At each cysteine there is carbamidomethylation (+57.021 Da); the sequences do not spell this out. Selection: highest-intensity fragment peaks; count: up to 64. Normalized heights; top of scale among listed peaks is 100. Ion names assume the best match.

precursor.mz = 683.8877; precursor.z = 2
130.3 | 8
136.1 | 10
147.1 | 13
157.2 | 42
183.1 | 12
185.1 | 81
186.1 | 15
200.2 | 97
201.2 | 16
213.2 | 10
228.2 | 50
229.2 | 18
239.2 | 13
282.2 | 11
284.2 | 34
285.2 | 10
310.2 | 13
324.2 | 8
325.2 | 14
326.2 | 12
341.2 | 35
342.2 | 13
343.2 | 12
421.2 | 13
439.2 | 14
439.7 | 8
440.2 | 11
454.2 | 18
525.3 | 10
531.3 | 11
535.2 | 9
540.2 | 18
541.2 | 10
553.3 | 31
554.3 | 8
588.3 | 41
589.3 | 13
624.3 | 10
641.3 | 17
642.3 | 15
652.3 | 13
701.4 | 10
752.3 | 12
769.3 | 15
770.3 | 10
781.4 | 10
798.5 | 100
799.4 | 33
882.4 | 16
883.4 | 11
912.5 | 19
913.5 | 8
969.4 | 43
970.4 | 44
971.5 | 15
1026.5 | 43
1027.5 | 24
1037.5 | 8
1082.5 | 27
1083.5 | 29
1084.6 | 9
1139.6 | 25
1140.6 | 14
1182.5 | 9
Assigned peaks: [(147.1, "y1"), (200.2, "a2"), (228.2, "b2 or y2-18"), (324.2, "b3-17"), (341.2, "b3"), (531.3, "y5"), (588.3, "y6"), (589.3, "y6 M+1"), (701.4, "y7"), (798.5, "y8"), (799.4, "y8 M+1"), (912.5, "y9"), (913.5, "y9 M+1"), (1026.5, "y10"), (1027.5, "y10 M+1"), (1139.6, "y11"), (1140.6, "y11 M+1")]
Possible identities: {"NLINNPLGGEVVK": "99%"}
Modified residues: none
Chemical formula: C60H103N17O19
Theoretical neutral mass: 1365.7616 Da
Error: -0.6 ppm
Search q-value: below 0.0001
Protein: Plasmid stabilization system (Tery_1455, Q115S9)
Taxon: Trichodesmium erythraeum
Order not shown by the fragments: N1-L2, G9-V12

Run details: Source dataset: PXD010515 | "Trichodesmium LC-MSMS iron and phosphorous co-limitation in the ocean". Material from Trichodesmium erythraeum IMS101 was analysed. Experimental condition: strain: IMS101. The peptides come from proteins digested with trypsin. Measurements were performed with Orbitrap Fusion as the instrument. Fragment m/z values are accurate only to about 0.5.